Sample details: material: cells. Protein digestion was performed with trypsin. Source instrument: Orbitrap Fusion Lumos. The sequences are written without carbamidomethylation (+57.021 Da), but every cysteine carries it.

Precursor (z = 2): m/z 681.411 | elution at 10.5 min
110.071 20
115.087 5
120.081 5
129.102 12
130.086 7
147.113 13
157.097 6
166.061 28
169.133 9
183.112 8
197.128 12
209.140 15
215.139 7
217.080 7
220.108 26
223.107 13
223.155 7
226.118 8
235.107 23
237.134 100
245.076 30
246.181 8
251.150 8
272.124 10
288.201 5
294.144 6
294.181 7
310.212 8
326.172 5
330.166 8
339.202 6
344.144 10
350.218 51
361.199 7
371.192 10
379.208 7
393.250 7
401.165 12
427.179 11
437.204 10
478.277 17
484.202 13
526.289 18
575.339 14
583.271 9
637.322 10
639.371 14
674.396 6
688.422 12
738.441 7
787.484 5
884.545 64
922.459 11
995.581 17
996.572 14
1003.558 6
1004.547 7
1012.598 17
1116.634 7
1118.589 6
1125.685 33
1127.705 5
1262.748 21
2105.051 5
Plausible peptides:
* VHIQPVITDLVK: 99%
PTMs: none | Chemical formula: C63H108N16O17 | Share of listed intensity explained: 61% | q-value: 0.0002 | Residues the ladder does not order: P5-V6, T8-D9
Interpreted peaks:
Imm-H	110.071
y1-H2O	129.102
y1-NH3	130.086
y1	147.113
int PV-CO	169.133
int PV	197.128
a2	209.140
int IT	215.139
int TD	217.080
int HI-CO	223.155
int QP	226.118
b2	237.134
y2	246.181
int HI	251.150
int PVI	310.212
int ITD	330.166
int IQP	339.202
b3	350.218
int HIQ	379.208
b4	478.277
int PVITD	526.289
int PVITDL	639.371
b6	674.396
y6	688.422
b7	787.484
y8	884.545
y9-NH3	995.581
b9	1003.558
y9	1012.598
b10	1116.634
y10	1125.685
y11	1262.748